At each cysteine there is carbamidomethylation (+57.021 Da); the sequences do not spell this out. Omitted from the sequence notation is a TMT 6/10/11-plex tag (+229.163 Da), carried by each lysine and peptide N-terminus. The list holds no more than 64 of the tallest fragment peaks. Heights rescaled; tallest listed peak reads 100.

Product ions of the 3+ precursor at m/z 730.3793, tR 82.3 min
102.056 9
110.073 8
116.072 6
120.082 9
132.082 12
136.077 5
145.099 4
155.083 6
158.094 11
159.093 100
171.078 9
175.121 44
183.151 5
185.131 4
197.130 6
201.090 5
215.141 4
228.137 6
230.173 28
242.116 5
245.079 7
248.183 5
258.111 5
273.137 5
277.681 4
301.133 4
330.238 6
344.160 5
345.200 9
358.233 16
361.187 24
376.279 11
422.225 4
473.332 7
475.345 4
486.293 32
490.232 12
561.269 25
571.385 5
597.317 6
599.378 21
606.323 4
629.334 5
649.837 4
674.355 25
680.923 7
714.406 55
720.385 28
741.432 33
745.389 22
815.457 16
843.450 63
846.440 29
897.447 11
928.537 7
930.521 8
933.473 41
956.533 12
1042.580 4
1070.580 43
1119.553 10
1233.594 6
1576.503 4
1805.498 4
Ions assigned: y1 +R (175.121), y3 +GE (361.187), y4 +E (490.232), y5 +A (561.269), y6 +L (674.355), y7 +A (745.389), y8 +T (846.440), y9 +S (933.473), y10 +W (1119.553), y11 +N (1233.594), b1 +Q (358.233), b2 +Q (486.293), b3 +L (599.378), b4 +D (714.406), b5 +E (843.450), b6 +L (956.533), b7 +N (1070.580), y1-NH3 (158.094), y3-NH3 (344.160), a1 (330.238), a3 (571.385), a5 (815.457), a6 (928.537), a7 (1042.580), int(AL) (185.131), int(AE) (201.090), int(LN) (228.137), int(DE) (245.079), int(AEG) (258.111), int(NW-CO) (273.137), int(NW) (301.133), E immonium (102.056), W immonium (159.093), cleaved tag (230.173)
Proposed peptide: QQLDELNWSTALAEGER - 99%
Modified residues: only the fixed ones
Formula: C91[13C]4H150N25[15N]O33
Error: +9.0 ppm
Matched intensity: 75%
Cleavages seen: 15 of 16
Measured neutral mass: 2188.116 Da
Order not shown by the fragments: G15-E16

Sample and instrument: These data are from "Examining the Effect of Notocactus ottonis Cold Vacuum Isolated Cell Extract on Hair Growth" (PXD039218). The sample: organism: Mus musculus; material: skin; treatment: vehicle (propylene glycol, ethanol, water); time: 1 week; fraction: 4. The protease used was trypsin. The instrument was Q Exactive, and the fragmentation method was HCD.